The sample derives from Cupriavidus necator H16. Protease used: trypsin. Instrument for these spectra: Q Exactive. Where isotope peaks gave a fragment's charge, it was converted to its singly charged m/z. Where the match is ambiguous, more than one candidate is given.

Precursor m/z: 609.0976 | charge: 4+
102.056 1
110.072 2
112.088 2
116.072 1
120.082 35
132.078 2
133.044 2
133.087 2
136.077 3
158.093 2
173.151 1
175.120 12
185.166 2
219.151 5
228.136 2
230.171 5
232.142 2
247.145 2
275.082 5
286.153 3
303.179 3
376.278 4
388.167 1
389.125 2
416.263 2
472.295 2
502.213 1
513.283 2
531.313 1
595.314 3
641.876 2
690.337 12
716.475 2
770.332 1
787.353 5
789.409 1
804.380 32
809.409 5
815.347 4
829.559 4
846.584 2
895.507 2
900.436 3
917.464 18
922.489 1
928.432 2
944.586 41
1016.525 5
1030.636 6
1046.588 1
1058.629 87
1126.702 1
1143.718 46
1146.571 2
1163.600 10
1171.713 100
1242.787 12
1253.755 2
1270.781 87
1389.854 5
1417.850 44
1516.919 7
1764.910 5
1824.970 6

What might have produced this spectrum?
1. [+229.1629]-EK[+229.1629]LDNLVFVINC[+57.0215]NLQR (prob. 99%)

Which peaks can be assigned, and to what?
102.056	imm(E)
112.088	imm(R-NH3)
120.082	imm(F)
133.044	imm(C(cam))
158.093	y1-NH3
175.120	y1
219.151	int. VF-CO
228.136	int. NL
230.171	intact tag
247.145	int. VF
275.082	int. NC[+57.0215]
286.153	y2-NH3
303.179	y2
388.167	int. INC[+57.0215]
389.125	int. NC[+57.0215]N
416.263	y3
502.213	int. INC[+57.0215]N
513.283	y4-NH3
690.337	y5
716.475	b2
787.353	y6-NH3
804.380	y6
829.559	b3
900.436	y7-NH3
917.464	y7
944.586	b4
1030.636	a5
1058.629	b5
1143.718	a6
1146.571	y9-NH3
1163.600	y9
1171.713	b6
1242.787	a7
1253.755	b7-NH3
1270.781	b7
1389.854	a8
1417.850	b8
1516.919	b9

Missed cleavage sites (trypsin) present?
No cut occurred after K2, so the count is 1.

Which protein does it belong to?
Pyruvate dehydrogenase E1 component (pdhA, Q59097), residues 255 to 270.

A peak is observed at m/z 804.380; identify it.
m/z 804.380 = y6; the last 6 residues (NCNLQR), charge 1+.